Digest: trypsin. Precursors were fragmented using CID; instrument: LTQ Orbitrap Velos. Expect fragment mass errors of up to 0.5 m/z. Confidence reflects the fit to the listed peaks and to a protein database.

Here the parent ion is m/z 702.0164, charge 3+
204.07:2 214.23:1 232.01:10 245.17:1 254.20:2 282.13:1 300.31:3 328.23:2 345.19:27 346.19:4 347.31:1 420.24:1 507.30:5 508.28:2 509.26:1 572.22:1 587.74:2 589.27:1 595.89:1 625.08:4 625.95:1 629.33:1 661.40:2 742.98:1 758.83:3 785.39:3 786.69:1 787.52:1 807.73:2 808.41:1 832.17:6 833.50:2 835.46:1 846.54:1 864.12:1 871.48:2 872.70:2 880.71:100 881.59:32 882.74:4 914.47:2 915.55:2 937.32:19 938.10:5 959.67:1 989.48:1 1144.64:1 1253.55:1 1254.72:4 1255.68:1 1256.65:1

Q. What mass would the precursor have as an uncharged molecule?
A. In daltons, 2103.027, from (m/z − 1.00728) × 3.

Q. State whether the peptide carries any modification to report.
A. Yep: carbamidomethylation on C1 and carbamidomethylation on C15.

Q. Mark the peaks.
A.
204.07 a2+
232.01 b2+
254.20 y4++
345.19 b3+
507.30 y4+
625.08 y15+++
758.83 y12++
785.39 y6+
832.17 y13++
880.71 y14++
937.32 y15++

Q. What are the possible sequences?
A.
1. C(cam)ALPFIFRGKEYDSC(cam)IK (confidence 99%)

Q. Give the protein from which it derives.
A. Seminal plasma protein pB1 (P80964), residues 89 to 105; the same sequence is also encoded elsewhere (other genes: 1).

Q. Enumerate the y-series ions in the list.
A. y4, y6, y12, y13, y14 and y15.

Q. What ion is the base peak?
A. It is y14++ at m/z 880.71: the last 14 residues (PFIFRGKEYDSCIK), charge 2+.

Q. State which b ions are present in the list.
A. b2 and b3.